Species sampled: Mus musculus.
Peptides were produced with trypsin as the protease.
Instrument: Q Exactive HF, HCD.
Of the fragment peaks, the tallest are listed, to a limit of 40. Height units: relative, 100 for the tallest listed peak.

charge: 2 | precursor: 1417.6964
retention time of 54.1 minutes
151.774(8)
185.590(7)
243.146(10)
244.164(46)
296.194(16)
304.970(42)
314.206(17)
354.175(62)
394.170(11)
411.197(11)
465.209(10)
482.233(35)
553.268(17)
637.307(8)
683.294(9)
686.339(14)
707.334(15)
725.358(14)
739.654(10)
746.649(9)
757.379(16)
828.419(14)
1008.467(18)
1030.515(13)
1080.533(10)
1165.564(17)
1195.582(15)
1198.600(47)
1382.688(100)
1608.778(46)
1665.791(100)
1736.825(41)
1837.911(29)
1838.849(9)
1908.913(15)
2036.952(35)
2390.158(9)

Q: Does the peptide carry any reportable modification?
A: No, none to report.

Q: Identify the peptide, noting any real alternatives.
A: LLSMPGAQGAATAGPEPSPATTAAQEGQPK (confidence 99%)

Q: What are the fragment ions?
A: 1382.688 y14; 1665.791 y17; 354.175 internal PGAQ; 1198.600 y12; 244.164 y2; 1608.778 y16; 1736.825 y18; 482.233 internal PGAQGA; 2036.952 y22; 1837.911 y19; 314.206 b3; 757.379 y7; 296.194 b3-H2O; 1195.582 y26²⁺; 1908.913 y20; 828.419 y8; 686.339 y6; 1030.515 y10; 411.197 internal PGAQG; 1080.533 b12-H2O; 2390.158 y26

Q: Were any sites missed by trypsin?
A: None were missed.

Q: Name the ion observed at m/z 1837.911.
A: m/z 1837.911 = y19; the last 19 residues (TAGPEPSPATTAAQEGQPK), charge 1+.

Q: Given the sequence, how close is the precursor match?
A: The error is -4.7 ppm, given a calculated m/z of 1417.7031.